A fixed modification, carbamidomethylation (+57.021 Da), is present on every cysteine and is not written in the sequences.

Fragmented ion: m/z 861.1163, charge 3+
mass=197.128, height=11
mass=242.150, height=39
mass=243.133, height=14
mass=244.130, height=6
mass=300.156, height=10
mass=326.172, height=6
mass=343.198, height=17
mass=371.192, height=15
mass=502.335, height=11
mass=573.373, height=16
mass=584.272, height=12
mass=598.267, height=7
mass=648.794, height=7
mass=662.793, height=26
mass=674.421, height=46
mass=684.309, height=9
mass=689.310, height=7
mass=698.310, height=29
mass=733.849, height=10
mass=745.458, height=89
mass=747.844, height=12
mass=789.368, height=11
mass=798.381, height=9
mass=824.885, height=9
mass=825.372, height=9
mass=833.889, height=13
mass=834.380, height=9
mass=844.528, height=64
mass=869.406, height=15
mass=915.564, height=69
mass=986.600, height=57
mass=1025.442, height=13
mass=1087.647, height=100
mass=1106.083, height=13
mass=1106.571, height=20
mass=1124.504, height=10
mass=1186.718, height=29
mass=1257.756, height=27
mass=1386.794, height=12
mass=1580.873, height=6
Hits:
1) AGIEGSNEDKGHEAVTAAVATATILR, 0.50
2) AGLEGSNEDKGHEAVTAAVATATILR, 0.50
Leucine and isoleucine cannot be told apart here.
Assignments for the first candidate: 1087.647 [y11] | 745.458 [y7] | 915.564 [y9] | 844.528 [y8] | 986.600 [y10] | 674.421 [y6] | 242.150 [b3] | 698.310 [b14²⁺] | 1186.718 [y12] | 1257.756 [y13] | 662.793 [b13²⁺] | 343.198 [a4] | 573.373 [y5] | 869.406 [b18²⁺] | 371.192 [b4] | 243.133 [int IE] | 1106.083 [y22²⁺] | 833.889 [b17²⁺] | 1386.794 [y14] | 747.844 [b15²⁺] | 789.368 [b16-H2O²⁺] | 502.335 [y4] | 300.156 [int GIE] | 825.372 [b17-NH3²⁺] | 824.885 [b17-H2O²⁺] | 598.267 [b12²⁺] | 689.310 [b14-H2O²⁺] | 244.130 [int DK] | 1580.873 [y16]

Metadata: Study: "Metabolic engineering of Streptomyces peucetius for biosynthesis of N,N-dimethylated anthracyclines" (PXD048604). Sample species: Streptomyces peucetius subsp. caesius. The peptides result from digestion with trypsin. How were the spectra acquired? On Q Exactive HF, using HCD.